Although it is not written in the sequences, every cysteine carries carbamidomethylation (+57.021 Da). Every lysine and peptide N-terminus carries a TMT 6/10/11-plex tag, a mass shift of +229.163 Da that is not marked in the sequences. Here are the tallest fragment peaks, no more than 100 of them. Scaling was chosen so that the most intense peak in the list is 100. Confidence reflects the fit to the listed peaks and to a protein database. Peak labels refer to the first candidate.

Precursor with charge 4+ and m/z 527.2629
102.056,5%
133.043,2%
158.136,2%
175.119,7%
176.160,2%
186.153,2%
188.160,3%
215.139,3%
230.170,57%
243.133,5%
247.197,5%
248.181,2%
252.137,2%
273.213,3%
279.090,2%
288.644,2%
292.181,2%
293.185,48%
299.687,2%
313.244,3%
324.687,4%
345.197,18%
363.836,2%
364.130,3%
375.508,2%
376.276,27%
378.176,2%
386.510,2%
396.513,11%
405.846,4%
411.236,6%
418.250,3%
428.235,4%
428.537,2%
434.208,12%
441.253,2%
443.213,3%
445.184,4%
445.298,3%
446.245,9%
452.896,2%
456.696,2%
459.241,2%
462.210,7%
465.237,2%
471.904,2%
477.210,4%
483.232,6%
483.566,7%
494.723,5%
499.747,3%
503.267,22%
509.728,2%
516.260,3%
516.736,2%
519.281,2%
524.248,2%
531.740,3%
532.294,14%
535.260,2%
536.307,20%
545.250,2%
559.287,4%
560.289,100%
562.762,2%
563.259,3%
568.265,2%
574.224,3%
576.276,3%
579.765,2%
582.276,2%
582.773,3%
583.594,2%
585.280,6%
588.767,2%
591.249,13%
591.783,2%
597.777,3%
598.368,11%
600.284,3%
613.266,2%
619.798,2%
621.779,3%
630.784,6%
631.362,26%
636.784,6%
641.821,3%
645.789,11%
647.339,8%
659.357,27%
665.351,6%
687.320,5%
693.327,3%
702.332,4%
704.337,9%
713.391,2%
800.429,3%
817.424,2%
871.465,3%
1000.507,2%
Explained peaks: 133.043 -> imm C(cam), 230.170 -> whole tag, 345.197 -> b1, 376.276 -> y1, 418.250 -> a2, 428.235 -> b2-H2O, 446.245 -> b2, 465.237 -> y5++, 503.267 -> b3, 519.281 -> y2-NH3, 532.294 -> a4, 536.307 -> y2, 545.250 -> y6++, 560.289 -> b4, 579.765 -> y7-H2O++, 588.767 -> y7++, 630.784 -> y8-NH3++, 631.362 -> a5, 659.357 -> b5
Top candidate: DTGGVLGTSCILECK, carrying a calcium ion in place of two protons (+37.947 Da) at an undetermined site
Certainty: 90%
Taxon: Mus musculus
Precursor neutral mass: 2105.022 Da

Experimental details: The sample analysed here came from Mus musculus. Recorded for this sample: strain: C57BL/6 background; material: tibialis anterior muscle; health: mixed: healthy and Duchenne muscular dystrophy models; time: 16 weeks of age; multiplexed genotypes: wild type, mdx, mdx52 (3 mice each); fraction: IEF fraction 34. Proteins were proteolysed with trypsin. Spectra from Q Exactive, fragmentation method HCD.